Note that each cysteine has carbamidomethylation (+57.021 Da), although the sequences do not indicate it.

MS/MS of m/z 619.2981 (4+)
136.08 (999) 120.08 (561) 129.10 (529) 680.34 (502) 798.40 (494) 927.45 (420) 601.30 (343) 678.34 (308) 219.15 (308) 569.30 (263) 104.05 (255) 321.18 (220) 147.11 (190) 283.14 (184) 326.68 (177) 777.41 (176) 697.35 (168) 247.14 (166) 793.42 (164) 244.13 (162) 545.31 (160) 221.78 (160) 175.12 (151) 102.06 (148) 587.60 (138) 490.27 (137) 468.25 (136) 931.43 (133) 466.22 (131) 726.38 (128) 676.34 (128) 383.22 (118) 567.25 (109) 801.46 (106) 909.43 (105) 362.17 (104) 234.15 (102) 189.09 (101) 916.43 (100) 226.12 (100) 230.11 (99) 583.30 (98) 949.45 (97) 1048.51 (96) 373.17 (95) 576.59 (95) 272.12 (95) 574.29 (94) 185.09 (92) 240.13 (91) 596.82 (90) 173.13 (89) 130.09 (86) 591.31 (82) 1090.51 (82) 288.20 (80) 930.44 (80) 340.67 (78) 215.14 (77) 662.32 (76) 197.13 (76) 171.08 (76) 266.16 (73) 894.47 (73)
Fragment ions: 147.11 -> y1 +K; 234.15 -> y2 +S; 321.18 -> y3 +S; 468.25 -> y4 +F; 569.30 -> y5 +T; 697.35 -> y6 +Q; 798.40 -> y7 +T; 927.45 -> y8 +E; 1090.51 -> y9 +Y; 266.16 -> b2 +KH; 567.25 -> b5 +GDE; 680.34 -> b6 +I; 340.67 -> b6^2; 793.42 -> b7 +I; 894.47 -> b8 +T; 129.10 -> y1-H2O; 130.09 -> y1-NH3; 909.43 -> y8-H2O; 662.32 -> b6-H2O; 583.30 -> b11-H2O^2; 171.08 -> internal TS-H2O; 189.09 -> internal TS; 197.13 -> internal IT-H2O; 215.14 -> internal IT; 230.11 -> internal TQ; 102.06 -> imm(E); 120.08 -> imm(F); 136.08 -> imm(Y)
Top hit: KHGDEIITSTTSNYETQTFSSK
Conf.: very strong, 99%
Next best: none in contention
Chemical formula: C105H164N28O41 | Monoisotopic mass: 2473.1609 Da | Mass error: +1.0 ppm | Bonds covered: 14 of 21 | Precursor neutral mass: 2473.163 Da | Residues the ladder does not order: K1-H2, G3-E5, S9-N13

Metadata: The sample comes from Homo sapiens. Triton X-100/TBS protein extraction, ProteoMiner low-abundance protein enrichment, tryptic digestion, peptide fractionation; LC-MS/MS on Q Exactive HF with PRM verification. Conditions of this sample: material: bladder tissue; method: LC-MS/MS, Q Exactive HF. Fragmented by HCD.